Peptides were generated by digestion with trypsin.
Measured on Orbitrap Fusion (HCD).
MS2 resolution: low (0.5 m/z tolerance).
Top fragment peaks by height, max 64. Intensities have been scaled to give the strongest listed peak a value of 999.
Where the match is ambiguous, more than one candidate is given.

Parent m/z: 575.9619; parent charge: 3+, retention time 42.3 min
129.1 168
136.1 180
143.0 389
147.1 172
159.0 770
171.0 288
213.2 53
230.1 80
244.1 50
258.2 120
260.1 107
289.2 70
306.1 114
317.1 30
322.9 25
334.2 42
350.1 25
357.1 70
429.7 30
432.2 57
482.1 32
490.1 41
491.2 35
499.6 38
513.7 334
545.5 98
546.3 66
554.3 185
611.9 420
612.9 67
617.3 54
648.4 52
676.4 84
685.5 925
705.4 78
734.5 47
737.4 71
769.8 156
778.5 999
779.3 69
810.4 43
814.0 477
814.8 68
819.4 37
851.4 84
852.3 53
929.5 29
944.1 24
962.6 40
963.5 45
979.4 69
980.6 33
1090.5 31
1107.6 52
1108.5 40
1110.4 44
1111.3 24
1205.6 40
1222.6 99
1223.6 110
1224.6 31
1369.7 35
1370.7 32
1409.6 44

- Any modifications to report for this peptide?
  No, there is none to report.

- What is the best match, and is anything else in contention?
  VAWFDQQNGRTYLK
Conf.: 0.99
Other candidates: none close

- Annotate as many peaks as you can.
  {"y1": 147.1, "y2": 260.1, "y6": 737.4, "y7": 851.4, "y8": 979.4, "y8^2": 490.1, "y9": 1107.6, "y9^2": 554.3, "y10": 1222.6, "y10^2": 611.9, "y11": 1369.7, "y11^2": 685.5, "y12^2": 778.5, "y13^2": 814.0, "b2": 171.0, "b3": 357.1, "y1-H2O": 129.1, "y9-NH3": 1090.5, "y9-H2O^2": 545.5, "y10-NH3": 1205.6, "y11-H2O^2": 676.4, "a2": 143.0, "y12-NH3^2 or y12-H2O^2": 769.8, "immonium Y": 136.1, "immonium W": 159.0, "y7 isotope": 852.3, "y8 isotope": 980.6, "y9 isotope": 1108.5, "y11 isotope": 1370.7}

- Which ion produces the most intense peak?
  The peak at m/z 778.5 is y12^2: the last 12 residues (WFDQQNGRTYLK), charge 2+.